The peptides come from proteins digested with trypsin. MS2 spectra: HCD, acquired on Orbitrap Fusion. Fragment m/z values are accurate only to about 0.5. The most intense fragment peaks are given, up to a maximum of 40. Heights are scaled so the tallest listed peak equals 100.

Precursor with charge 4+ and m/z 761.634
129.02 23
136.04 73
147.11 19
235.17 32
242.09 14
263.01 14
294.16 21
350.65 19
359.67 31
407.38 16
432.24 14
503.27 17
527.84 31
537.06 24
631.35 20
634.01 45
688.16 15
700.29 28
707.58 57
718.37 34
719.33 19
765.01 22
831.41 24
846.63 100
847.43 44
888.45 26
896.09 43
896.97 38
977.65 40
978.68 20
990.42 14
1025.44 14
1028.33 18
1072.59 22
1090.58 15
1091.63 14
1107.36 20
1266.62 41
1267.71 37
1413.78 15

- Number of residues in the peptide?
  Residues: 25.

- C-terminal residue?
  That is lysine (K).

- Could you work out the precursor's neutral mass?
  3042.507 Da, where the mass equals 4 times (m/z − 1.00728).

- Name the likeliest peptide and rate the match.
  RFQAQSLGTTYVYDFPEMFRQALFK, 99%

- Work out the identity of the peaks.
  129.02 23 a1 or y1-18
136.04 73 imm Y
147.11 19 y1
235.17 32 n/a
242.09 14 n/a
263.01 14 n/a
294.16 21 y2
350.65 19 n/a
359.67 31 b6^2
407.38 16 y3 or b7-18^2
432.24 14 b3
503.27 17 b4
527.84 31 n/a
537.06 24 n/a
631.35 20 b5
634.01 45 y10^2
688.16 15 n/a
700.29 28 b6-18
707.58 57 y11^2
718.37 34 b6
719.33 19 b6 iso1
765.01 22 y12^2
831.41 24 b7
846.63 100 y13^2
847.43 44 n/a
888.45 26 b8
896.09 43 y14^2
896.97 38 n/a
977.65 40 y15^2
978.68 20 n/a
990.42 14 n/a
1025.44 14 n/a
1028.33 18 y16^2
1072.59 22 b10-18
1090.58 15 b10
1091.63 14 n/a
1107.36 20 y18^2
1266.62 41 y10
1267.71 37 y10 iso1
1413.78 15 y11

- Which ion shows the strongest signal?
  Ion: y13^2. m/z: 846.63. Corresponds to the last 13 residues (YDFPEMFRQALFK), charge 2+.

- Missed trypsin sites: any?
  Uncut after R1 and R20; total 2.

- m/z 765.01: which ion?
  The ion y12^2 gives the peak at m/z 765.01; it corresponds to the last 12 residues (DFPEMFRQALFK), charge 2+.